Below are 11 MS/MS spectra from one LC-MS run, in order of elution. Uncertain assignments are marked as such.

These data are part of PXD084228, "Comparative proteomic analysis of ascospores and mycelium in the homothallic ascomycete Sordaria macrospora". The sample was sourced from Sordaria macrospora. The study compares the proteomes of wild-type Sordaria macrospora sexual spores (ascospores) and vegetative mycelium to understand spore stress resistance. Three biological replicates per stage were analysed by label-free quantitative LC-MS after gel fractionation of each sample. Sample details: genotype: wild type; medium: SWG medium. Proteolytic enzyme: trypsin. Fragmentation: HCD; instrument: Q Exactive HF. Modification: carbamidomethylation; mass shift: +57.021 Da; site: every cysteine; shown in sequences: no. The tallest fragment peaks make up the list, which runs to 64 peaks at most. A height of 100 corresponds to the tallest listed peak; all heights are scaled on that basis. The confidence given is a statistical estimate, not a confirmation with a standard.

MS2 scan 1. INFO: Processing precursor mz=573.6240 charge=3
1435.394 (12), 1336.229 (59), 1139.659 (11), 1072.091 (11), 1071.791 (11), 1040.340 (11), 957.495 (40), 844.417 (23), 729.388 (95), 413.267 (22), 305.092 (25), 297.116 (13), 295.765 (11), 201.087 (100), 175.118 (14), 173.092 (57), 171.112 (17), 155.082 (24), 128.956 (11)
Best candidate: AEAPTPGHLDPETVQR isolated at M+1
Estimated confidence: 90%
Peaks accounted for: [(175.118, "y1"), (729.388, "y6"), (844.417, "y7"), (957.495, "y8"), (201.087, "b2"), (173.092, "a2"), (155.082, "internal-PG")]

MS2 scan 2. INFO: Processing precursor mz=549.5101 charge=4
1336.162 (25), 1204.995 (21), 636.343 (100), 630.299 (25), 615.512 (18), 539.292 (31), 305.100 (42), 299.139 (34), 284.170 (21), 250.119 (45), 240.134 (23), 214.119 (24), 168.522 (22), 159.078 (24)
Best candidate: GTVNYYPNRFDACPPASHK isolated at M+1
Estimated confidence: 55%
Other candidates: none of these (45%)
Peaks accounted for: [(284.170, "y2"), (539.292, "y5"), (636.343, "y6"), (159.078, "b2"), (240.134, "b3-H2O"), (214.119, "internal-VN"), (630.299, "internal-PNRFD")]

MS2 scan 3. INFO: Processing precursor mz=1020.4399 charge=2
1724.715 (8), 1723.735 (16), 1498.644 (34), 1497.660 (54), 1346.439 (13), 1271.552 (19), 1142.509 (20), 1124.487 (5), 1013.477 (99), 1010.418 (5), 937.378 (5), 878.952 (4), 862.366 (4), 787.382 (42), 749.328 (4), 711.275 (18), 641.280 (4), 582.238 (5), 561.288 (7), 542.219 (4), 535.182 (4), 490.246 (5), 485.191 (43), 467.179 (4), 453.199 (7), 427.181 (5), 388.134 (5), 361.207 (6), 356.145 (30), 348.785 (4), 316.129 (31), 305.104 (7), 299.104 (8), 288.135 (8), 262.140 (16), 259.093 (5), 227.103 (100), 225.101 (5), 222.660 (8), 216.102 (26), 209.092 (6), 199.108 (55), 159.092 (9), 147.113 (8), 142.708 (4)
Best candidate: WEPEPEEEPEPEAEVDK isolated at M+1
Estimated confidence: 99%
Peaks accounted for: [(147.113, "y1"), (262.140, "y2"), (361.207, "y3"), (490.246, "y4"), (561.288, "y5"), (787.382, "y7"), (1013.477, "y9"), (1142.509, "y10"), (1271.552, "y11"), (1497.660, "y13"), (749.328, "y13++"), (1723.735, "y15"), (862.366, "y15++"), (316.129, "b2"), (542.219, "b4"), (288.135, "a2"), (199.108, "internal-EP-CO"), (209.092, "internal-EP-H2O"), (227.103, "internal-EP"), (259.093, "internal-EE"), (356.145, "internal-EPE"), (388.134, "internal-EEE"), (427.181, "internal-EPEA"), (453.199, "internal-EPEP"), (582.238, "internal-PEPEE"), (711.275, "internal-PEPEEE"), (159.092, "imm(W)")]

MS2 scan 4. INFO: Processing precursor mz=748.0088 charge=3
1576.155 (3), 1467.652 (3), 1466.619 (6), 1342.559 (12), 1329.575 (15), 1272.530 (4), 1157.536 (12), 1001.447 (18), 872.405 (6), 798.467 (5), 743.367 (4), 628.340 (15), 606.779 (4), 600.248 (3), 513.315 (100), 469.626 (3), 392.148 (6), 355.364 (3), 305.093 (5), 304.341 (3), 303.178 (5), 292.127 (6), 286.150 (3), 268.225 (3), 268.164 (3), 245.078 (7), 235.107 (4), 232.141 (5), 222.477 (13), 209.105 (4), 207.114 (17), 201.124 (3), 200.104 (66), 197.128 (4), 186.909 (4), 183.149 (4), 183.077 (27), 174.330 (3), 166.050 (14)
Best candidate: AQIDEFAHGDGVEEDDPLAGR isolated at M+1
Estimated confidence: 99%
Peaks accounted for: [(232.141, "y2"), (303.178, "y3"), (513.315, "y5"), (628.340, "y6"), (743.367, "y7"), (872.405, "y8"), (1001.447, "y9"), (1157.536, "y11"), (1329.575, "y13"), (200.104, "b2"), (286.150, "y3-NH3"), (183.077, "b2-NH3"), (209.105, "internal-AH"), (245.078, "internal-DE")]

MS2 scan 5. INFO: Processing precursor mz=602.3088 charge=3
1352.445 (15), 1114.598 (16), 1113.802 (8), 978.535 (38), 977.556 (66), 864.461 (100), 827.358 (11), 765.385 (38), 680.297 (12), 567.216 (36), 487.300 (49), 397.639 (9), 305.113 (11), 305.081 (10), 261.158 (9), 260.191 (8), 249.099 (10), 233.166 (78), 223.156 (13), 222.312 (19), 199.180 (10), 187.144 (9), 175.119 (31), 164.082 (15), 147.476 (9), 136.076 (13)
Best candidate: LFN[Deamidated]GEQHIVYDQALR isolated at M+1
Estimated confidence: 85%
Other candidates: none of these (15%)
Peaks accounted for: [(175.119, "y1"), (487.300, "y4"), (765.385, "y6"), (864.461, "y7"), (977.556, "y8"), (1114.598, "y9"), (261.158, "b2"), (827.358, "b7"), (233.166, "a2"), (136.076, "imm(Y)")]

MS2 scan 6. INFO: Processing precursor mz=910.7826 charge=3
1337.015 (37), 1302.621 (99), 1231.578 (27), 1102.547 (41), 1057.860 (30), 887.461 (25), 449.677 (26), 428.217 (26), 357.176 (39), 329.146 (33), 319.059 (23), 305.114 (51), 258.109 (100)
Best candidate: VAADALGLDEEDVKAETDENGAGAIVR isolated at M+2
Estimated confidence: 60%
Other candidates: none of these (40%)
Peaks accounted for: [(1102.547, "y11"), (1231.578, "y12"), (1302.621, "y13"), (357.176, "b4"), (428.217, "b5"), (258.109, "internal-AAD"), (329.146, "internal-AADA")]

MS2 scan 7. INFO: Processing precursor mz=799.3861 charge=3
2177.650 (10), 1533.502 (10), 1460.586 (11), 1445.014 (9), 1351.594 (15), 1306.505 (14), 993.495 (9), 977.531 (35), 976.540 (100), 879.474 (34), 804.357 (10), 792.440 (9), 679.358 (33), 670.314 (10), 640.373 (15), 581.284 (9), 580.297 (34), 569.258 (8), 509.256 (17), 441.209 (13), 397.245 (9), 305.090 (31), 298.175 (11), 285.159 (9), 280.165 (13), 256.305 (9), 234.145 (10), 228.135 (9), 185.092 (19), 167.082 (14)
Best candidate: GAPSQQTFDGDSDLPSLVASTSSK isolated at M+1
Estimated confidence: 90%
Peaks accounted for: [(234.145, "y2"), (509.256, "y5"), (580.297, "y6"), (679.358, "y7"), (792.440, "y8"), (879.474, "y9"), (976.540, "y10"), (441.209, "b5"), (569.258, "b6"), (670.314, "b7"), (1306.505, "b13"), (167.082, "internal-PS-H2O"), (185.092, "internal-PS"), (280.165, "internal-LPS-H2O"), (298.175, "internal-LPS"), (397.245, "internal-PSLV")]

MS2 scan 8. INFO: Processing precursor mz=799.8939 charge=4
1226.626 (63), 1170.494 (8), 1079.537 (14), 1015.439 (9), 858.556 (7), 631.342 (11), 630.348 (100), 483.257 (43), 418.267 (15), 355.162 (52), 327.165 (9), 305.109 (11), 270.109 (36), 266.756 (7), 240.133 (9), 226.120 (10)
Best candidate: GIVDDWEAELGETAPGAEKPAEEAVPDLSAK isolated at M+2
Estimated confidence: 60%
Other candidates: none of these (40%)
Peaks accounted for: [(418.267, "y4"), (630.348, "y6"), (1226.626, "y12"), (1015.439, "b9"), (226.120, "internal-APG"), (327.165, "internal-TAPG"), (355.162, "internal-PGAE"), (483.257, "internal-PGAEK")]

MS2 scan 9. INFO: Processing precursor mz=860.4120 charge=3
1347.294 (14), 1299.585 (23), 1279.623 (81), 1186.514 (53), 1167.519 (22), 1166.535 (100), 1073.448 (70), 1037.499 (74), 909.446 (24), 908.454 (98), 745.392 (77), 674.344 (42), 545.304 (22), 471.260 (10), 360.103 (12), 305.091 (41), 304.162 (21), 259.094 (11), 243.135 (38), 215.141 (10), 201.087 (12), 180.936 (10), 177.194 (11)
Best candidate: DDEQDKVNELILEEYAEQLER isolated at M+1
Estimated confidence: 99%
Peaks accounted for: [(304.162, "y2"), (545.304, "y4"), (674.344, "y5"), (745.392, "y6"), (908.454, "y7"), (1037.499, "y8"), (1166.535, "y9"), (1279.623, "y10"), (360.103, "b3"), (1073.448, "b9"), (1186.514, "b10"), (1299.585, "b11"), (201.087, "internal-AE"), (215.141, "internal-EL-CO"), (243.135, "internal-EL"), (259.094, "internal-EE"), (471.260, "internal-QDKV")]

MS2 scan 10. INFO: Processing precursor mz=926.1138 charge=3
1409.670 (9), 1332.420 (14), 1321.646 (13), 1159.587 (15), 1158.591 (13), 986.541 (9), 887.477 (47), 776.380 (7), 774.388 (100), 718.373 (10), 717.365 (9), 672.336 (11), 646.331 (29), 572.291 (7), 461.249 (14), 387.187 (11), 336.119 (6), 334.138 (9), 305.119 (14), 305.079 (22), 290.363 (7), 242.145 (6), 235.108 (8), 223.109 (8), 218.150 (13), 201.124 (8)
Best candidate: SLADFVGLAACGGFSYGDVLGAGQGWAK isolated at M+2
Estimated confidence: 90%
Peaks accounted for: [(218.150, "y2"), (461.249, "y4"), (646.331, "y6"), (717.365, "y7"), (774.388, "y8"), (887.477, "y9"), (986.541, "y10"), (1158.591, "y12"), (1321.646, "y13"), (201.124, "b2"), (387.187, "b4"), (672.336, "b7-H2O"), (235.108, "internal-FS"), (334.138, "internal-ADF"), (336.119, "internal-YGD"), (718.373, "y7 13C"), (1159.587, "y12 13C")]

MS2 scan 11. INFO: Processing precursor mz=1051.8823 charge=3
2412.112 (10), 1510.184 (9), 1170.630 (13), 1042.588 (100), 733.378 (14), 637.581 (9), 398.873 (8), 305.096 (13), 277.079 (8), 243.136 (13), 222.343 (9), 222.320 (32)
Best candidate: LELWDLNLNSQEQGVELQPLVSIAAESR isolated at M+2
Estimated confidence: 40%
Other candidates: LELWDLNLN[Deamidated]SQEQGVELQPLVSIAAESR isolated at M+1 (10%); LELWDLN[Deamidated]LNSQEQGVELQPLVSIAAESR isolated at M+1 (10%); none of these (40%)
The 1 Da shift has two readings: isotope or deamidation.
Peaks accounted for, assuming the first: [(733.378, "y7"), (1042.588, "y10"), (1170.630, "y11"), (243.136, "b2")]